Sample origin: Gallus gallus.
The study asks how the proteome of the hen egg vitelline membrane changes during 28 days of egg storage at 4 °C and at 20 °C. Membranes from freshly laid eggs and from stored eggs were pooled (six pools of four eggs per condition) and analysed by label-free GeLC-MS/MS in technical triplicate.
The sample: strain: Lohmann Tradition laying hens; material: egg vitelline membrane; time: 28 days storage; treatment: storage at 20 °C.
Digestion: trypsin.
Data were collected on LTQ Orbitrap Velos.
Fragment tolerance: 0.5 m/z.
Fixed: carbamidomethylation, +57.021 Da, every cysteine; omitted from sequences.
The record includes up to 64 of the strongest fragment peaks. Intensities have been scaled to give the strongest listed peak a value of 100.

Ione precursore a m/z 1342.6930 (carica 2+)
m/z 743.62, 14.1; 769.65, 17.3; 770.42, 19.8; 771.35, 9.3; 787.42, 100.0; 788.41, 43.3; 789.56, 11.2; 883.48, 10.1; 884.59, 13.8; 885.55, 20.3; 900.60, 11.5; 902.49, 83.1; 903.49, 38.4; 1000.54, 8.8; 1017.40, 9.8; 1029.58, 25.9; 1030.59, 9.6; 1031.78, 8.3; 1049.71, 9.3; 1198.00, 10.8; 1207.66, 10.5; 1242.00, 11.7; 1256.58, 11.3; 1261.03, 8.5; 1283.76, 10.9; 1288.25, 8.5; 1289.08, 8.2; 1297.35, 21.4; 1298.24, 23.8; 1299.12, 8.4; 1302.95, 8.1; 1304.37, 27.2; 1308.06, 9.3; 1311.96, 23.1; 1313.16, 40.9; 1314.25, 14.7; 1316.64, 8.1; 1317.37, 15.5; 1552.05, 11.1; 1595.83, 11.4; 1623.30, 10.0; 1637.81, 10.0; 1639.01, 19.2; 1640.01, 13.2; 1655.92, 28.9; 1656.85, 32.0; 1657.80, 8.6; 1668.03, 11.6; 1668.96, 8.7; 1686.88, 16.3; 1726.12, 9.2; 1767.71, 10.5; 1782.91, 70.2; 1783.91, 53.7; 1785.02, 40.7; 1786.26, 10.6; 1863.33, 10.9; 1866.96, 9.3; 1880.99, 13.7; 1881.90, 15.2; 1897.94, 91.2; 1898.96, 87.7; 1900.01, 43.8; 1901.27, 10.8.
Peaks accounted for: 787.42 is y_7 | 902.49 is y_8 +D | 1017.40 is y_9 +D | 1655.92 is y_15 | 900.60 is b_8 | 1029.58 is b_9 +E | 1668.03 is b_15 | 1782.91 is b_16 +D | 1897.94 is b_17 +D | 770.42 is y_7-NH3 | 1000.54 is y_9-NH3 | 1637.81 is y_15-H2O | 1866.96 is y_17-NH3 | 883.48 is b_8-NH3 | 1880.99 is b_17-NH3 | 771.35 is y_7-NH3 iso1 | 788.41 is y_7 iso1 | 903.49 is y_8 iso1 | 1030.59 is b_9 iso1 | 1656.85 is y_15 iso1 | 1668.96 is b_15 iso1 | 1783.91 is b_16 iso1 | 1881.90 is b_17-NH3 iso1 | 1898.96 is b_17 iso1
Peptide: ICGLQTKVESPQGLRDDTALNNVR - possible
Neutral mass: 2683.371 Da